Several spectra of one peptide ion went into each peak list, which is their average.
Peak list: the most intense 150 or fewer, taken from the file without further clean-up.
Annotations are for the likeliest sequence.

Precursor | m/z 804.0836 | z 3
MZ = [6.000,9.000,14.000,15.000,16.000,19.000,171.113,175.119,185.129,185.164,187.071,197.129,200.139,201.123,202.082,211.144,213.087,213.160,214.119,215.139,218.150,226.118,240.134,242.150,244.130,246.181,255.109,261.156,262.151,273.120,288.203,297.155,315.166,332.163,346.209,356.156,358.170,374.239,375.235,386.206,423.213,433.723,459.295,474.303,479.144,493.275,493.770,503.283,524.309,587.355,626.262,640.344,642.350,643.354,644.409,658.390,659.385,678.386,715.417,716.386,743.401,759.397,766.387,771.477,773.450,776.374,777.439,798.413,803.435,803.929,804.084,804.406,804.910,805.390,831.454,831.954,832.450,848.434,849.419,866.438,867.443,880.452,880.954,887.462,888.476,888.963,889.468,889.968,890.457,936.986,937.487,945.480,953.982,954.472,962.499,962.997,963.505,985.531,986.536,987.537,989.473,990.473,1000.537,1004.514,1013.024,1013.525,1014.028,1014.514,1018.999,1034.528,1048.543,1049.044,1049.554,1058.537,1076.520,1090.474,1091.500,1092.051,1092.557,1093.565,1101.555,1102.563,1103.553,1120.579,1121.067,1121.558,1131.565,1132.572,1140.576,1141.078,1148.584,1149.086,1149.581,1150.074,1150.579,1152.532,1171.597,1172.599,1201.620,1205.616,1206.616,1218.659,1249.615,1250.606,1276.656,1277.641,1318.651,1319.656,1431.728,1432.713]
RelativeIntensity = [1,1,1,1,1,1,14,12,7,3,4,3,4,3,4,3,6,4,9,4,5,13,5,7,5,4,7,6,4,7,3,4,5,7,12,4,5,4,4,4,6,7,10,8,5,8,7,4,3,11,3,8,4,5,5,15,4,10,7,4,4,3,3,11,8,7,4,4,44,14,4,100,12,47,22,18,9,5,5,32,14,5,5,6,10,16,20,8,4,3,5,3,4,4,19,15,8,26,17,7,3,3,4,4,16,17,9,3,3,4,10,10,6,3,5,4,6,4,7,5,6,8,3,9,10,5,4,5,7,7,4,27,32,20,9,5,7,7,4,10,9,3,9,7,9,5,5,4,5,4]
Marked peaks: {"866.438": "y7", "1149.581": "y21++ isotope", "1149.086": "y21++", "831.454": "y14++", "889.468": "y15++ isotope", "1150.074": "y21++ 2nd isotope", "831.954": "y14++ isotope", "1013.525": "y17++ isotope", "888.963": "y15++", "1013.024": "y17++", "867.443": "y7 isotope", "171.113": "b2", "1205.616": "p++", "1049.044": "y18++ isotope", "1048.543": "y18++", "1121.067": "y20++ isotope", "1150.579": "y21++ 3rd isotope", "832.450": "y14++ 2nd isotope", "1014.028": "y17++ 2nd isotope", "1120.579": "y20++", "889.968": "y15++ 2nd isotope", "640.344": "y5", "433.723": "y7++", "1140.576": "y21-NH3++", "1141.078": "y21-NH3++ isotope", "273.120": "internal GGSA", "1092.557": "y19++ isotope", "1049.554": "y18++ 2nd isotope", "1091.500": "b11", "261.156": "y2", "1431.728": "b14", "1121.558": "y20++ 2nd isotope", "880.954": "y15-NH3++ isotope", "880.452": "y15-NH3++", "244.130": "y2-NH3", "849.419": "y7-NH3", "315.166": "b4", "1132.572": "b21++", "848.434": "y7-H2O", "1004.514": "y17-NH3++", "374.239": "y3", "798.413": "p-NH3+++", "890.457": "y15++ 3rd isotope", "1432.713": "b14 isotope", "503.283": "y4", "1092.051": "y19++", "202.082": "internal GGS", "954.472": "b18++", "953.982": "y16-NH3++", "297.155": "b4-H2O", "386.206": "b5", "804.084": "p+++", "200.139": "a3", "766.387": "y21+++", "1018.999": "b19++", "1014.514": "y17++ 3rd isotope"}
Sequence: IGGSATFN[+0.9840]GREILNLPEHELNK (good)
Modified residues: deamidation on N8
Chemical formula: C105H168N30O35
Calculated mass: 2409.2288 Da
Matched intensity: 40%
Cleavages seen: 15 of 21
Protein: Oligopeptide transport ATP-binding protein OppD (oppD, P76027)
Position in protein: 79-100
Organism: Escherichia coli
Order not shown by the fragments: T6-F7, G9-E11, I12-N14, P16-E17

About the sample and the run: The sample was sourced from Escherichia coli. Fragmentation was done with HCD.